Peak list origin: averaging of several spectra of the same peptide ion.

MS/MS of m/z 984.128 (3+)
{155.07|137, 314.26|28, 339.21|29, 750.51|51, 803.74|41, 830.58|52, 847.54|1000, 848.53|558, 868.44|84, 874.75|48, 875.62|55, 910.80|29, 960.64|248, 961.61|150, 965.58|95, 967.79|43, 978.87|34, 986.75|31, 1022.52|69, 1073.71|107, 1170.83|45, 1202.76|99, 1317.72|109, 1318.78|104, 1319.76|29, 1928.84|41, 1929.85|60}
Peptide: GPPSDASGSEHPTDANLDELLPEGFLER (confidence 90%)
Mods: none
Explained intensity: 83%
Identified fragments: y7 847.54; y7 M+1 848.53; y8 960.64; y8 M+1 961.61; b2 155.07; y11 1317.72; y9 1073.71; y11 M+1 1318.78; y10 1202.76; b10-NH3 868.44; b11 1022.52; y7-NH3 830.58; y6 750.51; b4 339.21

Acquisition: Sample: Zea mays. MS/MS fragmentation: HCD. Fragments were measured at unit resolution, so match them within 0.5 m/z.